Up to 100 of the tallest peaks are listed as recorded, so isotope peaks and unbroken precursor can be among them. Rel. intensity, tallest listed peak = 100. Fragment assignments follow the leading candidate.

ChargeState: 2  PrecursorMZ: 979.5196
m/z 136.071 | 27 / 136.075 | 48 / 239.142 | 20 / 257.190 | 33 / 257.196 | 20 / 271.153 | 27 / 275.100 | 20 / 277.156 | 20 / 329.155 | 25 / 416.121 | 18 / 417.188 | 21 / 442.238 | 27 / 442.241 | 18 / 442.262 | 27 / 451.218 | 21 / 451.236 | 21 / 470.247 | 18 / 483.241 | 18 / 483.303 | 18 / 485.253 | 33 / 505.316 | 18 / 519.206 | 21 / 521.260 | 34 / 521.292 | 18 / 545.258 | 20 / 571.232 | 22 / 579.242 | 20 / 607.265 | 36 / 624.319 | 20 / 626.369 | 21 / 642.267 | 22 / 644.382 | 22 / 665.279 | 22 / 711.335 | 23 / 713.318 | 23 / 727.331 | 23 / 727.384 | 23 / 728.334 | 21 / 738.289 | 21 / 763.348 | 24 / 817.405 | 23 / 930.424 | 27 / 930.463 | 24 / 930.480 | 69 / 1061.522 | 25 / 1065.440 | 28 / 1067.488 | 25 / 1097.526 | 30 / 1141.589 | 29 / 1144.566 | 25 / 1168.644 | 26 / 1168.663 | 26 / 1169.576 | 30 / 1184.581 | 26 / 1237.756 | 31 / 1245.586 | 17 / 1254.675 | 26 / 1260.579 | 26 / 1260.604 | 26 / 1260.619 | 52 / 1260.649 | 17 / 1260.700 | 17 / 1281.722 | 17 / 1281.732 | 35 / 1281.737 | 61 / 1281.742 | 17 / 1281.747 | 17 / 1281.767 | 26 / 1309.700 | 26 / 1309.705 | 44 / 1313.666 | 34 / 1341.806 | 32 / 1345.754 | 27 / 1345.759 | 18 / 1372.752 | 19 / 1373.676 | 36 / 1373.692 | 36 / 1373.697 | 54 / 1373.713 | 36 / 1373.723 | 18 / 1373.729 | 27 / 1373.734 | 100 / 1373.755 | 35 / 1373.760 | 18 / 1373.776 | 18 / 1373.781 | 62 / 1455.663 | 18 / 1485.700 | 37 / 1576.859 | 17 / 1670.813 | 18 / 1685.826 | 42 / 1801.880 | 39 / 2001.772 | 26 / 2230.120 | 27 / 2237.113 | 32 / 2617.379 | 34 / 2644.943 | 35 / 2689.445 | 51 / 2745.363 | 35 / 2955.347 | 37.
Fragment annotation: y11 1141.59; y12 +L 1254.68; y16 1670.81; b5 607.27; b7 +PL 817.41; b8 +L 930.48; b9 +M 1061.52; b11 +QA 1260.62; b12 +L 1373.71; b3-18 417.19; b12-64 1309.70; b13-17^2 727.38
Best match: MRM[+15.9949]ATPLLMQALPMGALP
Estimated confidence: possible, 60%
Alternative assignments: M[+15.9949]RMATPLLMQALPMGALP (unlikely, 30%)
Organism: Homo sapiens
Neutral mass: 1957.025 Da

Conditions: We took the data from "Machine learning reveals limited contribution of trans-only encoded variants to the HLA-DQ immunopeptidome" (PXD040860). Species: Homo sapiens. HLA-DQ-bound peptides were purified with an HLA-DQ-specific antibody from 16 HLA-homozygous B lymphoblastoid cell lines covering 14 frequent HLA-DQ molecules. The data were used to train and evaluate a peptide presentation predictor and to test whether trans-only HLA-DQ alpha/beta variants contribute to the HLA-DQ immunopeptidome. Each cell line's eluate was fractionated by reversed-phase HPLC, and each fraction was run separately. Experimental condition: run type: fraction series; strain: IHW09023; material: HLA-homozygous B lymphoblastoid cells; medium: RPMI with 15% fetal bovine serum and sodium pyruvate; extract: HLA-DQ-bound peptides (SPVL3 antibody affinity eluate); fraction: RP-HPLC fraction 27. The spectra come from peptides that were not subjected to protease digestion. The measurements were made on TripleTOF 5600.